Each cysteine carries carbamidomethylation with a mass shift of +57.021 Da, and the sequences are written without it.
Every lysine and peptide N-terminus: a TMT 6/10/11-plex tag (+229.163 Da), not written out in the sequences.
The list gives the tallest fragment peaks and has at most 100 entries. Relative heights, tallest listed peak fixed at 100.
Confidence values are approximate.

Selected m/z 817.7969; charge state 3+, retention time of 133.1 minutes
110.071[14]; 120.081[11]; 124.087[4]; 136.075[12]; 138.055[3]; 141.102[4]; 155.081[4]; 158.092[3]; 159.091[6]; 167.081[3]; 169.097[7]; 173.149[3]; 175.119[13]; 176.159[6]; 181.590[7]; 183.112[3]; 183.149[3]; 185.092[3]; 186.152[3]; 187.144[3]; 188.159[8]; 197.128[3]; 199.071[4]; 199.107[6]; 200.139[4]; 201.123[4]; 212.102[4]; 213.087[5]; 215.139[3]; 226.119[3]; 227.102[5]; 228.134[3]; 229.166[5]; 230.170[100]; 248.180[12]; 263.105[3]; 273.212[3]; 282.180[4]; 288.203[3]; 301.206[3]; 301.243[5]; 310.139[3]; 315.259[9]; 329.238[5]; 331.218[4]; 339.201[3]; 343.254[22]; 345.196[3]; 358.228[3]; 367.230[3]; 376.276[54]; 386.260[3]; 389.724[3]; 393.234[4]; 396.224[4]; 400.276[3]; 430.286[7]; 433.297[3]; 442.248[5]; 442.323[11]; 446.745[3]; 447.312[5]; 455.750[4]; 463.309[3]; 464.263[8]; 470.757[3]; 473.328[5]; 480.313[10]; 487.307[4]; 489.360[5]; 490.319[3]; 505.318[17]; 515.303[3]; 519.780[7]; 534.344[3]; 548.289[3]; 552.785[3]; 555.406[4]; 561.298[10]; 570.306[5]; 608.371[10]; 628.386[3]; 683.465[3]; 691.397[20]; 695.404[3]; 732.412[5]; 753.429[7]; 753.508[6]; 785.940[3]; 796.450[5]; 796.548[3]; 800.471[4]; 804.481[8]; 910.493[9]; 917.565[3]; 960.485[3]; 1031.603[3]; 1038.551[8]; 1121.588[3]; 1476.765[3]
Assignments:
110.071: imm. H
159.091: imm. W
230.170: tag ion
282.180: internal PAL
315.259: a1
339.201: b4-H2O 2+
343.254: b1
376.276: y1
389.724: b5-H2O 2+
396.224: internal PALN
446.745: b6-H2O 2+
455.750: b6 2+
480.313: b2
487.307: y2-H2O
505.318: y2
519.780: b7 2+
561.298: b8-H2O 2+
570.306: b8 2+
608.371: b3
691.397: y3
695.404: b4
796.450: b5
804.481: y4
910.493: b6
917.565: y5
1031.603: y6
1038.551: b7
1121.588: b8-H2O
Sequence: IHQSTNQTPALNLLWEK
Certainty: confident, 99%
Modifications: only the fixed ones
Elemental formula: C105[13C]8H181N27[15N]2O31
Precursor mass error: +0.1 ppm
Share of listed intensity explained: 52%
Cleavages seen: 14 of 16
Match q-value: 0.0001
Measured neutral mass: 2450.369 Da
Order taken from the database: P9-L11

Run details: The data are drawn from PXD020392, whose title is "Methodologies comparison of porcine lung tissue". The origin of the sample is Sus scrofa domesticus. The study compares lung proteomes of control pigs and pigs that breathed hydrogen sulfide, using this as a test case for MS2, SPS-MS3 and real-time-search MS3 acquisition of TMT-labelled peptides. All conditions are pooled in one TMT 11-plex, so each run holds a mix of control and H2S samples and differs only in acquisition method. Recorded for this sample: material: lung tissue; tmt mix: control and hydrogen sulfide inhalation lung samples; fraction: fraction 4. Protease used: trypsin. The measurements used Orbitrap Fusion Lumos as the mass spectrometer and HCD for fragmentation.